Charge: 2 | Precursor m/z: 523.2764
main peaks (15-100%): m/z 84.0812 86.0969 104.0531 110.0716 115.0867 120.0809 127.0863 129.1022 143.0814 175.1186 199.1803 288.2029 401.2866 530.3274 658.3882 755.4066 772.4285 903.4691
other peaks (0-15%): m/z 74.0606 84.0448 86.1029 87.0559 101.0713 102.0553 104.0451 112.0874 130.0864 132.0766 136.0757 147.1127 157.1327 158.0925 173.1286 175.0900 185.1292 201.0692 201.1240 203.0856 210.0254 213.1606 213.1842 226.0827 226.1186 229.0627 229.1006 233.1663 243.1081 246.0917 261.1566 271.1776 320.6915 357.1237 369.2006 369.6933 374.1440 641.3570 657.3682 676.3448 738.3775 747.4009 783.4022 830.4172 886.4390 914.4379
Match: AAMNQELLR 99%
Molecular formula: C43H76N14O14S; Calculated mass: 1044.5386 Da; Share of listed intensity explained: 69%; Bond coverage: 7 of 8; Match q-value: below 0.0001; Protein's organism: Dreissena polymorpha; Observed mass: 1044.538 Da
Assignments:
| m/z | ion |
|---|---|
| 104.0531 | imm M |
| 86.0969 | imm L/I |
| 772.4285 | y6 |
| 115.0867 | a2 |
| 175.1186 | y1 |
| 903.4691 | y7 |
| 530.3274 | y4 |
| 658.3882 | y5 |
| 143.0814 | b2 |
| 401.2866 | y3 |
| 288.2029 | y2 |
| 755.4066 | y6-NH3 |
| 84.0448 | imm E-H2O |
| 101.0713 | imm Q |
| 175.0900 | internal AM-CO |
| 246.0917 | internal MN |
| 641.3570 | y5-NH3 |
| 886.4390 | y7-NH3 |
| 271.1776 | y2-NH3 |
| 243.1081 | internal NQ |
| 87.0559 | imm N |
| 158.0925 | y1-NH3 |
| 112.0874 | imm R-NH3 |
| 102.0553 | imm E |
| 203.0856 | internal AM |
| 320.6915 | y5-H2O^2+ |

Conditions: Sample source (organism): Dreissena polymorpha. Proteolytic enzyme: trypsin. The instrument used was Q Exactive HF.